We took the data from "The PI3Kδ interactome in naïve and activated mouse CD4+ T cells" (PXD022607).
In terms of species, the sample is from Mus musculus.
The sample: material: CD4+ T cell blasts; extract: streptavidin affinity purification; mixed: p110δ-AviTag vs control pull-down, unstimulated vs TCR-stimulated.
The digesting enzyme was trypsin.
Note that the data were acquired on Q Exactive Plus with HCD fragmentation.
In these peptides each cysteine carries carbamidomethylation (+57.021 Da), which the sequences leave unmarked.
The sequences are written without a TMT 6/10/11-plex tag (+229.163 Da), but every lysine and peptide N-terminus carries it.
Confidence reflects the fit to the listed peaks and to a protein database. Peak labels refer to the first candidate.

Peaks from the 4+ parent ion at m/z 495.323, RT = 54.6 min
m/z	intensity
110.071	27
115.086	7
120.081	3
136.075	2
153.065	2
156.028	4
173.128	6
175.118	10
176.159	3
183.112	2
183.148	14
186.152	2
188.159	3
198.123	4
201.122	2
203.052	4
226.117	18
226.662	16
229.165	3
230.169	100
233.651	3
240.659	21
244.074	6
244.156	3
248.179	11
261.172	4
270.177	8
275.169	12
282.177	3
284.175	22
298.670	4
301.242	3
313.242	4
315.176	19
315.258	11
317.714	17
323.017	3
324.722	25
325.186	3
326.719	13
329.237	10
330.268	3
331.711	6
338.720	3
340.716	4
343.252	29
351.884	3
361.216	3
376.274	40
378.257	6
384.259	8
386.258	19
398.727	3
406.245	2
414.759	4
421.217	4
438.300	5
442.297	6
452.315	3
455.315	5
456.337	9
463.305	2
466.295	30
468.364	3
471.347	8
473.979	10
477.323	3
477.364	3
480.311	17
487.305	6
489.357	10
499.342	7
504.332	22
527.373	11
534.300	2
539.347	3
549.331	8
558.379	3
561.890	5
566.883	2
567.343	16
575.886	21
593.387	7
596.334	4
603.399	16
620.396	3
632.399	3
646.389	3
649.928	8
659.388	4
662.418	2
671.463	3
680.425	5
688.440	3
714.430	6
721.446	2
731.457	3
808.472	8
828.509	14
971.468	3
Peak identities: 110.071 (H immonium), 230.169 (tag ion), 240.659 (b2^2), 244.156 (y2-NH3^2), 275.169 (b3-H2O^2), 284.175 (b3^2), 315.258 (a1), 325.186 (internal PQV), 331.711 (b4-H2O^2), 340.716 (b4^2), 343.252 (b1), 376.274 (y1), 384.259 (b6^3), 406.245 (y5-NH3^2), 414.759 (y5^2), 452.315 (a2), 480.311 (b2), 487.305 (y2-NH3), 504.332 (y2), 539.347 (a3), 549.331 (b3-H2O), 566.883 (b6-H2O^2), 567.343 (b3), 575.886 (b6^2), 593.387 (y6^2), 603.399 (y3), 649.928 (y7^2), 662.418 (b4-H2O), 671.463 (internal SILK), 680.425 (b4), 688.440 (b8^2), 714.430 (y4-NH3), 731.457 (y4), 828.509 (y5)
Shortlist: {"LHSILKPQVQK": "99%"}
Modifications: only the fixed ones
Formula: C83[13C]12H163N20[15N]3O21
Calculated mass: 1977.2708 Da
Cleavages seen: 10 of 10
From protein: Synaptojanin-1 (Synj1, Q8CHC4)
Protein positions: 347-357
Organism: Mus musculus
Observed mass: 1977.263 Da
Order not shown by the fragments: none